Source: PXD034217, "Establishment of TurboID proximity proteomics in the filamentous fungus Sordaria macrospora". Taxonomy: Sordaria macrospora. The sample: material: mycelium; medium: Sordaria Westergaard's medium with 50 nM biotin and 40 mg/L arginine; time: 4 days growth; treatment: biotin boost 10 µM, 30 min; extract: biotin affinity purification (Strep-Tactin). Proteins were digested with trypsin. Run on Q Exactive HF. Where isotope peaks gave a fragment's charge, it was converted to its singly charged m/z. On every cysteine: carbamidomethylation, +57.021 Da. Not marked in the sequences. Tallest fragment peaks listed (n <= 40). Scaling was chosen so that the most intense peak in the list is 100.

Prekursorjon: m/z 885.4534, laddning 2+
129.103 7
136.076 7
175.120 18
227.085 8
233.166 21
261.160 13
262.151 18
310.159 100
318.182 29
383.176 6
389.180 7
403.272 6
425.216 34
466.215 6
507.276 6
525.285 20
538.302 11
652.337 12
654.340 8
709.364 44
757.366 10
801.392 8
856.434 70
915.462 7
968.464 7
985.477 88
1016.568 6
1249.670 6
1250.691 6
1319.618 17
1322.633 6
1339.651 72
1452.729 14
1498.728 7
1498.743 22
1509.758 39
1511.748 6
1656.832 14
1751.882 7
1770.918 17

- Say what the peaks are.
  136.076 imm. Y, 175.120 y1+, 233.166 a2+, 261.160 b2+, 262.151 y2+, 318.182 b3+, 425.216 y3+, 525.285 internal GLK(+226.08), 538.302 y4+, 652.337 y5+, 709.364 y6+, 856.434 y7+, 985.477 y8+, 1322.633 y9-NH3+, 1339.651 y9+, 1452.729 y10+, 1509.758 y11+, 1656.832 y12+

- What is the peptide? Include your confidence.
  LFGLK(+226.08)EFGNIYSR
ID confidence: 90%

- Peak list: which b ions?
  b2 and b3.

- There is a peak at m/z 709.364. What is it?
  The signal at m/z 709.364 corresponds to y6+, namely the last 6 residues (GNIYSR), charge 1+.